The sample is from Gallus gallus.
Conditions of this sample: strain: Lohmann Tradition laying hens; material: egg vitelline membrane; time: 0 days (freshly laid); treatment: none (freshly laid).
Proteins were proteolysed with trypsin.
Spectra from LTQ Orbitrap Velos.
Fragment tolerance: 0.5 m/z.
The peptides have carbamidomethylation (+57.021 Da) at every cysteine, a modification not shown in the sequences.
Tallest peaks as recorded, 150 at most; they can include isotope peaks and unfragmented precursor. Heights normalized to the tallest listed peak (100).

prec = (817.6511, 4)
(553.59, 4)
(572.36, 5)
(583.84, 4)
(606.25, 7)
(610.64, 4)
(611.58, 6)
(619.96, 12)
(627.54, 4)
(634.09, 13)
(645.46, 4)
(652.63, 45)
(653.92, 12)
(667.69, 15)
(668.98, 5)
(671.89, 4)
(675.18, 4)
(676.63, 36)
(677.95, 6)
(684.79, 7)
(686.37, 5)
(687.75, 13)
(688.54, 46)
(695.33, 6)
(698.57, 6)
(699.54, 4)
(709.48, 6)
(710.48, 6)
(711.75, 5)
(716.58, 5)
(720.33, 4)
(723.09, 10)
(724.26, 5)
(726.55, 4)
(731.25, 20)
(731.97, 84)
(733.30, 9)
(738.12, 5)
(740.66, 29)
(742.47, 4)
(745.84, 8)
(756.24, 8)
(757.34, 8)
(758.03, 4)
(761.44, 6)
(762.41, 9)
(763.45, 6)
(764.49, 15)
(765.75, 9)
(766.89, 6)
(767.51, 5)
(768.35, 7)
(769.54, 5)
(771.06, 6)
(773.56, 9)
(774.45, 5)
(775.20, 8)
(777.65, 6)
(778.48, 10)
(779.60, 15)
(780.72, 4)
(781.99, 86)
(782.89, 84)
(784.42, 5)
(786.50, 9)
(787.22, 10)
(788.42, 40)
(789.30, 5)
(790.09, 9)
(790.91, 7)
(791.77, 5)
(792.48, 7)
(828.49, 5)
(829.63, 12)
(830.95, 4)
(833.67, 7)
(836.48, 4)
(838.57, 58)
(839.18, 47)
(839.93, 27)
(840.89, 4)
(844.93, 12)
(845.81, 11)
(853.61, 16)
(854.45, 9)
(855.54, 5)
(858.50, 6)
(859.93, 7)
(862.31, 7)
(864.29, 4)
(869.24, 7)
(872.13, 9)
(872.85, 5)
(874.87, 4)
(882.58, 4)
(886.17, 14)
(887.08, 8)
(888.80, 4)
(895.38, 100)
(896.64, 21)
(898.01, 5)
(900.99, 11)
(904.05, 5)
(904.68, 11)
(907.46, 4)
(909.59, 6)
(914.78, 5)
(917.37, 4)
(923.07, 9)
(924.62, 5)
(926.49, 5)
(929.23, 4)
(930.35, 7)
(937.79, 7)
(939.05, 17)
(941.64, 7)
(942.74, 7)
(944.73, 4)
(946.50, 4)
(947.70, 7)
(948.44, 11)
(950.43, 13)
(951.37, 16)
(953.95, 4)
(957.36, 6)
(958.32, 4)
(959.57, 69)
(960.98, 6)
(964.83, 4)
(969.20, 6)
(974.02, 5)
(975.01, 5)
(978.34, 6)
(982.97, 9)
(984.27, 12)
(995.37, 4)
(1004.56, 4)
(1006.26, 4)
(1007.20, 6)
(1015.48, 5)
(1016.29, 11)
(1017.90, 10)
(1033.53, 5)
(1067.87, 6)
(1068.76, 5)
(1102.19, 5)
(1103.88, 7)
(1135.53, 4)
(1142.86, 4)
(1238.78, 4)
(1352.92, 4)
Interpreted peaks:
m/z 652.63: y11^2
m/z 781.99: y14^2 +TSA
m/z 838.57: y15^2 +L
m/z 895.38: y16^2 +L
m/z 619.96: b12^2
m/z 676.63: b13^2 +L
m/z 740.66: b14^2 +Q
m/z 853.61: b16^2 +LL
m/z 982.97: b19^2 +TSA
Match: ADLHVDM[+15.9949]GPDGNLQLLTSACRPTVQAQSTR - tentative; alternatively ADLH[+15.9949]VDMGPDGNLQLLTSACRPTVQAQSTR - doubtful
The doubt is over which residue is modified.
Measured neutral mass: 3266.575 Da